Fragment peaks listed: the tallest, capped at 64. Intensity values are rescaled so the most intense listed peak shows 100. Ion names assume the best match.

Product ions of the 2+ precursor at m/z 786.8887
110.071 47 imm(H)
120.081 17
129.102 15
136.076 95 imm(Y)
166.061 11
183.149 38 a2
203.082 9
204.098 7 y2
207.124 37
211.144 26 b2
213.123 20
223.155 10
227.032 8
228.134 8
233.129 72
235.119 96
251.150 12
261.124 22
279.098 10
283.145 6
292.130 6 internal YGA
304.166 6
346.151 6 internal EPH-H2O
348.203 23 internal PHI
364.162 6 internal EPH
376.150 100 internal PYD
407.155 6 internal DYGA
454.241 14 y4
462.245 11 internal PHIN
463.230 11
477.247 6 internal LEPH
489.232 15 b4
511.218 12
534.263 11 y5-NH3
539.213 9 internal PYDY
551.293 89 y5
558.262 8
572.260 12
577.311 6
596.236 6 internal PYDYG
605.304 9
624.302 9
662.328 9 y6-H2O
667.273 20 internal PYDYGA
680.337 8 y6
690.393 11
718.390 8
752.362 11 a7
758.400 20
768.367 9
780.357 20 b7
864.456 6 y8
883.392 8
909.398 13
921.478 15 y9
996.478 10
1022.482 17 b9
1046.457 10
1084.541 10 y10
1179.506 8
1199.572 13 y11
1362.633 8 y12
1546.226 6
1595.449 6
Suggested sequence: LPYDYGALEPHINA
Estimated probability: 99%
Calculated mass: 1571.7620 Da
Mass error: +0.5 ppm
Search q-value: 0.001

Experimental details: The sample analysed here came from Homo sapiens. Sample conditions: material: lung tumor tissue; clinical group: non-small cell lung carcinoma; extract: MHC class I immunoprecipitation (W6/32), eluted peptides. The samples were not digested with a protease. The instrument in this experiment was orbitrap.